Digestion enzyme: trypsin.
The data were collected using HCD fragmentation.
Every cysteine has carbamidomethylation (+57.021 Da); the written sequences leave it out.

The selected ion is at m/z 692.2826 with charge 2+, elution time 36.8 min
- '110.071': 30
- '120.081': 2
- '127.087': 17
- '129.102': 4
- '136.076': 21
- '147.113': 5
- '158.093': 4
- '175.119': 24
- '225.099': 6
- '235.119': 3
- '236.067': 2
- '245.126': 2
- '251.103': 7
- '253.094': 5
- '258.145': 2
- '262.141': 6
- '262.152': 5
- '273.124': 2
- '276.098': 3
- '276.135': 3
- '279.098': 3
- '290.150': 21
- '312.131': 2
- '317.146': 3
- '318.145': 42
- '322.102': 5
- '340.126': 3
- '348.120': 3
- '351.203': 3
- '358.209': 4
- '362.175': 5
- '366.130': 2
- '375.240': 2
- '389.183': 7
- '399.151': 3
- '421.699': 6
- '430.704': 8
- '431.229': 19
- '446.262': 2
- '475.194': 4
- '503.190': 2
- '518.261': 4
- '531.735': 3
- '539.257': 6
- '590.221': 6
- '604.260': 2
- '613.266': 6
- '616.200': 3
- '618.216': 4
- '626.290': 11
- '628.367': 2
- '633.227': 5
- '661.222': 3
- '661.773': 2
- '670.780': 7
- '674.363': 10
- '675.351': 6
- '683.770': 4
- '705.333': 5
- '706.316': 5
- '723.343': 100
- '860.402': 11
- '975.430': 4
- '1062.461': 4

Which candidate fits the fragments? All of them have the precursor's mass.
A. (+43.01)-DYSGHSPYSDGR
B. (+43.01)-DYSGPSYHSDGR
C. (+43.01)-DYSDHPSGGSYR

C. Matched b and y ions stand at 6 for A, 6 for B and 13 for C.

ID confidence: near certain, 98%
Assigned peaks: 723.343 -> y7, 110.071 -> imm. H, 175.119 -> y1, 136.076 -> imm. Y, 860.402 -> y8, 626.290 -> y6, 430.704 -> y8²⁺, 251.103 -> internal YS, 539.257 -> y5, 225.099 -> internal DH-CO, 613.266 -> y11²⁺, 421.699 -> y8-H2O²⁺, 706.316 -> y7-NH3, 705.333 -> y7-H2O, 253.094 -> internal DH, 322.102 -> b2, 633.227 -> a5, 362.175 -> y7²⁺, 1062.461 -> y10, 158.093 -> y1-NH3, 683.770 -> precursor-NH3²⁺, 975.430 -> y9, 235.119 -> internal HP, 348.120 -> internal YSD-H2O, 340.126 -> internal SDH, 531.735 -> y10²⁺, 661.222 -> b5, 503.190 -> internal YSDH, 604.260 -> y11-H2O²⁺, 366.130 -> internal YSD